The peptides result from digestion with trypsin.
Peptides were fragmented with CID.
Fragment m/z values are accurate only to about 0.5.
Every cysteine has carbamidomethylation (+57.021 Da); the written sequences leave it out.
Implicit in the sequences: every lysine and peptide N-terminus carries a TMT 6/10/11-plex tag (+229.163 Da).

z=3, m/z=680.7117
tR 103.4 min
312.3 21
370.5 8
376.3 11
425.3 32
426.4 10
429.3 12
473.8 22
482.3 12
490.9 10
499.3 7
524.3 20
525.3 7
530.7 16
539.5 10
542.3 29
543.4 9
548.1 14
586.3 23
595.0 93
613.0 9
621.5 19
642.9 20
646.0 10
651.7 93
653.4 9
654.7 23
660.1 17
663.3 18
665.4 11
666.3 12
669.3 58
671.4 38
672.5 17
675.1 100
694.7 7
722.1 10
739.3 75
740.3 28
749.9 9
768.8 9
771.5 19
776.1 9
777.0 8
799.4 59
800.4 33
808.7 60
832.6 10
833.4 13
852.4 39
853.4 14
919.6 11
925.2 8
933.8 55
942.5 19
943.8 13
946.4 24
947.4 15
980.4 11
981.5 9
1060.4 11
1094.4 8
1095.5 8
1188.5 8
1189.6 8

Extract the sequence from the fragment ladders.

Taking the precursor at m/z 680.7117 with its charge of 3+, we get a neutral mass of 2039.113 Da.

y series, C-terminal end first, starting from the mass of water plus a proton (19.018):
y2 312.3: +293.3 = possibly H + R
y3 425.3: +113.0 = L/I
y4 524.3: +99.0 = V
y6 739.3: +215.0 = possibly N + T, or Q + S
y7 852.4: +113.1 = L/I
y8 980.4: +128.0 = Q
y9 1094.4: +114.0 = N
Taking the last y ion from MH+ leaves 945.7 = a stretch that the mass alone does not identify

b series, read from the N-terminus, beginning at a proton (1.007):
b2 429.3: +428.3 = possibly A + Q, after taking off the terminal +229.16
b3 542.3: +113.0 = L/I
b4 671.4: +129.1 = E
b5 799.4: +128.0 = Q
b6 946.4: +147.0 = F
b7 1060.4: +114.0 = N
b8 1188.5: +128.1 = Q

Together the steps give (428.3 Da)LEQFNQL(215.0 Da)VL(293.3 Da), with each open stretch written as its mass. Any L could be I.

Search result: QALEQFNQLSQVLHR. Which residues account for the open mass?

Gap 428.3 -> (tmt)-QA (428.259)
Gap 215.0 -> SQ (215.091)
Gap 293.3 -> HR (293.160)
Calculated mass 2039.112 Da; observed 2039.113 Da.

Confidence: high
Peak assignments: 312.3: y2, 370.5: y6^2, 425.3: y3, 426.4: y3+i, 429.3: b2, 490.9: y8^2, 524.3: y4, 530.7: b7^2, 542.3: b3, 543.4: b3+i, 548.1: y9^2, 595.0: b8^2, 621.5: y10^2, 651.7: b9^2, 653.4: b4-18, 671.4: b4, 672.5: b4+i, 675.1: precursor-18^3, 694.7: b10^2, 739.3: y6, 740.3: y6+i, 749.9: y12^2 or b11-18^2, 799.4: b5, 800.4: b5+i, 808.7: b12^2, 852.4: y7, 853.4: y7+i, 933.8: b14^2, 946.4: b6, 947.4: b6+i, 980.4: y8, 1060.4: b7, 1094.4: y9, 1188.5: b8